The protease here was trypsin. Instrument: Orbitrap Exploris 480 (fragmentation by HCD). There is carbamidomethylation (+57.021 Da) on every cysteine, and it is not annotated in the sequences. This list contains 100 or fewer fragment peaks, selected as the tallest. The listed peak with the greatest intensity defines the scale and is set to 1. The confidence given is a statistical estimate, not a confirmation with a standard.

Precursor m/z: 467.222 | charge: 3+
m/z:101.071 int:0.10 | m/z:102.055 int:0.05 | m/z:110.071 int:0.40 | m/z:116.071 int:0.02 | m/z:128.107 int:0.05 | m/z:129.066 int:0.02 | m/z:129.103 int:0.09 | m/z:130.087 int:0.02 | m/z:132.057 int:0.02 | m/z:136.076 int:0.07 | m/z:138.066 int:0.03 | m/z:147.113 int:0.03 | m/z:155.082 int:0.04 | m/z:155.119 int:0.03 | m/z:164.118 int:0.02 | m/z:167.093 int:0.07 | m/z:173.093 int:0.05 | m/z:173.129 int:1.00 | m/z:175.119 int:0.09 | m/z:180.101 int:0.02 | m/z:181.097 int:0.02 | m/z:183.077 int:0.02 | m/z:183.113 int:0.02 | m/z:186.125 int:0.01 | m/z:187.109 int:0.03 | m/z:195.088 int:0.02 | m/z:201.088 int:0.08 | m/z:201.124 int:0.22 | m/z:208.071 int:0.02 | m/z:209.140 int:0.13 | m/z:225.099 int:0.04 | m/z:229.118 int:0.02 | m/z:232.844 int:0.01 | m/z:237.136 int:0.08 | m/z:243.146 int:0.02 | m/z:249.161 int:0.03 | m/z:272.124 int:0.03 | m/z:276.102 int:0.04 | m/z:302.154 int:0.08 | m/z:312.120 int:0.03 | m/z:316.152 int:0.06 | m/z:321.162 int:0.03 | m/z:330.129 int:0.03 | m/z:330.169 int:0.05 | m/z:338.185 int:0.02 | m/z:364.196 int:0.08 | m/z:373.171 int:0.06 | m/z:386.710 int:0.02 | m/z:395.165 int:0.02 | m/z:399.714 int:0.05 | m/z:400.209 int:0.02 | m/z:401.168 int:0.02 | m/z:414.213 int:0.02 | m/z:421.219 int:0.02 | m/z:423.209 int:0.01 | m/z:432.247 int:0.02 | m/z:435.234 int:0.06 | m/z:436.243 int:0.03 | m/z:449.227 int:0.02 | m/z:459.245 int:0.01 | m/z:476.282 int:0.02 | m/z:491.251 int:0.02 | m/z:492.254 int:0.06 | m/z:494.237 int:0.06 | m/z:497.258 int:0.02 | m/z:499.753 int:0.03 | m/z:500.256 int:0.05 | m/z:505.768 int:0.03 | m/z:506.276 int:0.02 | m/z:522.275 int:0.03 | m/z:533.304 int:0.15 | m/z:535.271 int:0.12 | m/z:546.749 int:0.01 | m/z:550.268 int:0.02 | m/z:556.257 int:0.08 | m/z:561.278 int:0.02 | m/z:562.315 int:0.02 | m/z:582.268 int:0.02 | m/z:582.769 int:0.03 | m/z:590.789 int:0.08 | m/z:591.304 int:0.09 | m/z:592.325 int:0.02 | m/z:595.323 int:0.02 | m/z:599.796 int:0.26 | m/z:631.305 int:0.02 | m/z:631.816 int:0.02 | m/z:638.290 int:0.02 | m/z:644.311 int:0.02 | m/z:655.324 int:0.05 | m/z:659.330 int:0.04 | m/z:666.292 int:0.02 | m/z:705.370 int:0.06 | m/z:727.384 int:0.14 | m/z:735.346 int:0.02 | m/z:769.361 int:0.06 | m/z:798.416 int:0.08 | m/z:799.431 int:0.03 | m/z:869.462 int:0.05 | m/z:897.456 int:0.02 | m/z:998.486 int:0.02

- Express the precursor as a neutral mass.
  Neutral mass: 1398.644 Da; formula: (m/z − 1.00728) × 3.

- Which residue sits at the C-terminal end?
  Arginine, symbol R.

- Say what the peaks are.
  110.071 immonium H | 209.140 a2 | 175.119 y1 | 237.136 b2 | 556.257 y4 | 136.076 immonium Y | 373.171 b7++ | 492.254 y4-CH4SO | 316.152 b6++ | 494.237 b5 | 705.370 y6-CH4SO | 769.361 y6 | 102.055 immonium E | 655.324 y5 | 582.769 y10++ 13C | 582.268 y10++ | 449.227 b9-H2O++ | 998.486 b10-CH4SO | 550.268 y10-CH4SO++ | 421.219 y3-CH4SO | 638.290 y5-NH3 | 338.185 y2 | 395.165 AEGH internal | 546.749 y9++

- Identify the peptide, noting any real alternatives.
    HVAEGHNVAM(+15.99)YR (very strong)